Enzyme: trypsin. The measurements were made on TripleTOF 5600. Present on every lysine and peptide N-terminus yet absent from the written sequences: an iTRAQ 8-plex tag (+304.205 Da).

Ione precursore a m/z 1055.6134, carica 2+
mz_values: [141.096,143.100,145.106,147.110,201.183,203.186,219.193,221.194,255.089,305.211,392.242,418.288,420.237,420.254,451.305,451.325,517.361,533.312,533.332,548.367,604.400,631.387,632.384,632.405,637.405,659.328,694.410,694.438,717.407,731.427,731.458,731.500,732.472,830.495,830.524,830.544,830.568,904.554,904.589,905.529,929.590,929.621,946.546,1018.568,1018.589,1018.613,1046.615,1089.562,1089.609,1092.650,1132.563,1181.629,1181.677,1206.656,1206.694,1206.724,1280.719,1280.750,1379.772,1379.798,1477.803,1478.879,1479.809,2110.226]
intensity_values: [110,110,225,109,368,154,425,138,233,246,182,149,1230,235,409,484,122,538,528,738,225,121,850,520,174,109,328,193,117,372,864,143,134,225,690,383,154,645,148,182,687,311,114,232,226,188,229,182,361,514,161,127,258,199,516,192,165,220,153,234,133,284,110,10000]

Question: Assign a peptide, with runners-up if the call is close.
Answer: DLVVVVYNPLGWK
Estimated probability: 0.99

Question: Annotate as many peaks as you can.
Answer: 420.237 = b1+; 731.458 = b4+; 632.384 = b3+; 830.524 = b5+; 929.590 = b6+; 904.554 = y5+; 533.332 = b2+; 1206.694 = b8+; 1092.650 = b7+; 451.325 = y1+; 731.427 = y10-NH3++; 694.410 = y3+; 1478.879 = y10+; 1181.677 = y7+; 305.211 = cleaved tag; 1379.798 = y9+; 1046.615 = precursor-H2O++; 1018.589 = y6+; 604.400 = a3+; 392.242 = a1+; 637.405 = y2+; 1280.719 = y8+

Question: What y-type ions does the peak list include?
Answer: y1, y2, y3, y5, y6, y7, y8, y9 and y10.